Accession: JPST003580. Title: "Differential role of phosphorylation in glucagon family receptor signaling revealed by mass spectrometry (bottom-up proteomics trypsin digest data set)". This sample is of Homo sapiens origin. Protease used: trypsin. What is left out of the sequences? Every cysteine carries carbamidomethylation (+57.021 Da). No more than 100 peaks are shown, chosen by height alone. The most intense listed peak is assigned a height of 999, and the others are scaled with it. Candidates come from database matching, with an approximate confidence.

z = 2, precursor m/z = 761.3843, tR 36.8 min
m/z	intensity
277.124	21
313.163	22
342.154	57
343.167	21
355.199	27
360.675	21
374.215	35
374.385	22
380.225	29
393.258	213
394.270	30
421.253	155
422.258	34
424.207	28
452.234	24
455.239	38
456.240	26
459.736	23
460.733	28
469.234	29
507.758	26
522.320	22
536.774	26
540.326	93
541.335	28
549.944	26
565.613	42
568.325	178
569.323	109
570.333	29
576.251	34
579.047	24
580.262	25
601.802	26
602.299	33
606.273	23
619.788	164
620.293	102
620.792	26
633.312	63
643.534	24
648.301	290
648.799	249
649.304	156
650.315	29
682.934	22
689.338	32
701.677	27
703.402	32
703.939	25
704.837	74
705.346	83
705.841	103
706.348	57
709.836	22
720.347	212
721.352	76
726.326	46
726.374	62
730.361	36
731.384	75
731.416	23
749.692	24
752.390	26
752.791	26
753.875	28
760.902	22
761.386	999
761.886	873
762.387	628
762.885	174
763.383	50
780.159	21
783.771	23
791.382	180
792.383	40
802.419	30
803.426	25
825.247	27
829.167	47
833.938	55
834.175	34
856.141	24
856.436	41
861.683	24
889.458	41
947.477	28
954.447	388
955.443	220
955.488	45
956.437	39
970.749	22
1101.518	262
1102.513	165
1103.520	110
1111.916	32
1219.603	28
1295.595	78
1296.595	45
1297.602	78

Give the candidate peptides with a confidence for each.
#1 IIGHFYASQMAQR - 0.99

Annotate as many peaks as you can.
342.154 -> GHF internal, 360.675 -> y6++, 374.215 -> y3+, 393.258 -> a4+, 421.253 -> b4+, 422.258 -> b4+ M+1, 455.239 -> IGHF internal, 540.326 -> a5+, 541.335 -> a5+ M+1, 568.325 -> b5+, 569.323 -> b5+ M+1, 619.788 -> y10++, 620.293 -> y10++ M+1, 620.792 -> y10++ M+2, 633.312 -> y5+, 648.301 -> y11++, 648.799 -> y11++ M+1, 649.304 -> y11++ M+2, 704.837 -> y12++, 720.347 -> y6+, 721.352 -> y6+ M+1, 731.384 -> b6+, 752.390 -> parent-H2O++, 761.386 -> parent++, 761.886 -> parent++ M+1, 762.387 -> parent++ M+2, 762.885 -> parent++ M+3, 791.382 -> y7+, 792.383 -> y7+ M+1, 802.419 -> b7+, 803.426 -> b7+ M+1, 889.458 -> b8+, 954.447 -> y8+, 955.443 -> y8+ M+1, 1101.518 -> y9+, 1102.513 -> y9+ M+1, 1103.520 -> y9+ M+2, 1219.603 -> b11+, 1295.595 -> y11+, 1296.595 -> y11+ M+1